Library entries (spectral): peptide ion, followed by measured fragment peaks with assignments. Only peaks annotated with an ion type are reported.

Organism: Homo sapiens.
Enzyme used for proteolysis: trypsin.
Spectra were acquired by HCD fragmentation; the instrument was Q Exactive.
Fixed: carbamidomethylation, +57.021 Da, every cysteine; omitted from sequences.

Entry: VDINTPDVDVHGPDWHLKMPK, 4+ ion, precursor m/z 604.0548
1345.686 (rel. int. 173) "y11+"
1208.625 (rel. int. 378) "y10+"
1151.604 (rel. int. 187) "y9+"
1043.510 (rel. int. 152) "y18++"
986.488 (rel. int. 118) "y17++"
939.525 (rel. int. 223) "y7+"
935.968 (rel. int. 757) "y16++"
927.458 (rel. int. 107) "y16-NH3++"
887.441 (rel. int. 375) "y15++"
829.928 (rel. int. 310) "y14++"
780.393 (rel. int. 259) "y13++"
753.443 (rel. int. 133) "y6+"
722.879 (rel. int. 300) "y12++"
673.346 (rel. int. 338) "y11++"
663.309 (rel. int. 238) "int. PDVDVH"
624.317 (rel. int. 584) "y16+++"
616.387 (rel. int. 208) "y5+"
526.251 (rel. int. 193) "b5-NH3+"
503.304 (rel. int. 176) "y4+"
470.266 (rel. int. 340) "y7++"
427.182 (rel. int. 409) "int. PDVD"
375.207 (rel. int. 347) "y3+"
343.162 (rel. int. 112) "int. DIN"
329.182 (rel. int. 126) "int. INT"
328.187 (rel. int. 195) "b3+"
313.151 (rel. int. 129) "int. NTP"
312.154 (rel. int. 123) "int. PDV"
244.166 (rel. int. 999) "y2+"
226.155 (rel. int. 338) "y2-H2O+"
215.103 (rel. int. 690) "b2+"
187.108 (rel. int. 526) "a2+"
Confidence: 99%

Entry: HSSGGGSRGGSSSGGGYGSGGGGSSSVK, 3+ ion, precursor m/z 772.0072
1387.607 (rel. int. 21) "y17+"
1300.560 (rel. int. 25) "y16+"
1272.540 (rel. int. 41) "b16+"
1213.533 (rel. int. 52) "y15+"
1158.489 (rel. int. 23) "b14+"
1156.521 (rel. int. 40) "y14+"
1099.498 (rel. int. 44) "y13+"
1088.974 (rel. int. 881) "y27++"
1084.446 (rel. int. 58) "b27++"
1079.969 (rel. int. 118) "y27-H2O++"
1075.450 (rel. int. 54) "b27-H2O++"
1045.459 (rel. int. 835) "y26++"
1042.474 (rel. int. 48) "y12+"
1036.453 (rel. int. 128) "y26-H2O++"
1034.924 (rel. int. 44) "b26++"
1025.912 (rel. int. 125) "b26-H2O++"
1001.941 (rel. int. 207) "y25++"
993.433 (rel. int. 33) "y25-NH3++"
992.930 (rel. int. 21) "y25-H2O++"
991.409 (rel. int. 28) "b25++"
982.899 (rel. int. 45) "b25-NH3++"
982.398 (rel. int. 34) "b25-H2O++"
973.419 (rel. int. 66) "y24++"
947.886 (rel. int. 46) "b24++"
945.413 (rel. int. 31) "y23++ iso1"
944.917 (rel. int. 19) "y23++"
938.876 (rel. int. 34) "b24-H2O++"
904.870 (rel. int. 47) "b23++ iso1"
904.370 (rel. int. 37) "b23++"
895.364 (rel. int. 24) "b23-H2O++"
879.414 (rel. int. 302) "y11+"
875.857 (rel. int. 31) "b22++"
861.391 (rel. int. 21) "y11-H2O+"
847.353 (rel. int. 52) "b21++"
822.393 (rel. int. 111) "y10+"
818.834 (rel. int. 43) "b20++"
809.829 (rel. int. 31) "b20-H2O++"
790.331 (rel. int. 100) "b19++"
781.314 (rel. int. 35) "b19-H2O++"
766.001 (rel. int. 999) "precursor-H2O+++"
746.808 (rel. int. 89) "b18++"
737.802 (rel. int. 33) "b18-H2O++"
735.360 (rel. int. 149) "y9+"
718.298 (rel. int. 153) "b17++"
709.292 (rel. int. 56) "b8-NH3+"
678.347 (rel. int. 75) "y8+"
636.767 (rel. int. 106) "b16++"
627.760 (rel. int. 46) "b16-H2O++"
621.318 (rel. int. 45) "y7+"
608.255 (rel. int. 40) "b15++"
599.251 (rel. int. 20) "b15-H2O++"
579.751 (rel. int. 22) "b14++"
570.739 (rel. int. 20) "b14-H2O++"
564.298 (rel. int. 32) "y6+"
551.235 (rel. int. 20) "b13++"
507.722 (rel. int. 22) "b12++"
507.276 (rel. int. 22) "y5+"
498.713 (rel. int. 20) "b12-H2O++"
420.244 (rel. int. 60) "y4+"
333.212 (rel. int. 80) "y3+"
312.130 (rel. int. 43) "b3+"
294.119 (rel. int. 38) "b3-H2O+"
246.180 (rel. int. 75) "y2+"
225.097 (rel. int. 715) "b2+"
207.087 (rel. int. 82) "b2-H2O+"
197.103 (rel. int. 106) "a2+"
Confidence: 99%

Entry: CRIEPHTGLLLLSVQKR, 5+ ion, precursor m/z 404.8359
793.378 (rel. int. 69) "b6+"
730.456 (rel. int. 216) "y6+"
656.317 (rel. int. 91) "b5+"
617.372 (rel. int. 999) "y5+"
600.348 (rel. int. 56) "y5-NH3+"
599.362 (rel. int. 27) "y5-H2O+"
589.310 (rel. int. 114) "b10++"
559.265 (rel. int. 321) "b4+"
532.769 (rel. int. 617) "b9++"
531.269 (rel. int. 33) "a4+"
530.341 (rel. int. 270) "y4+"
523.763 (rel. int. 97) "b9-H2O++"
478.819 (rel. int. 32) "y8++"
476.226 (rel. int. 767) "b8++"
467.221 (rel. int. 527) "b8-H2O++"
447.716 (rel. int. 163) "b7++"
438.711 (rel. int. 130) "b7-H2O++"
431.272 (rel. int. 326) "y3+"
430.224 (rel. int. 34) "b3+"
422.274 (rel. int. 301) "y7++"
414.245 (rel. int. 40) "y3-NH3+"
413.264 (rel. int. 43) "y7-H2O++"
413.195 (rel. int. 27) "b3-NH3+"
397.190 (rel. int. 205) "b6++"
393.187 (rel. int. 47) "int. PHTG"
365.731 (rel. int. 520) "y6++"
356.726 (rel. int. 54) "y6-H2O++"
317.139 (rel. int. 54) "b2+"
309.190 (rel. int. 387) "y5++"
303.214 (rel. int. 82) "y2+"
300.112 (rel. int. 39) "b2-NH3+"
265.673 (rel. int. 50) "y4++"
235.119 (rel. int. 61) "int. PH"
227.175 (rel. int. 109) "int. LL"
201.123 (rel. int. 61) "int. LS"
199.180 (rel. int. 332) "int. LL-CO"
187.108 (rel. int. 52) "int. SV"
175.119 (rel. int. 183) "y1+"
173.128 (rel. int. 72) "int. LS-CO"
159.113 (rel. int. 134) "int. SV-CO"
159.075 (rel. int. 42) "b2++"
Confidence: 99%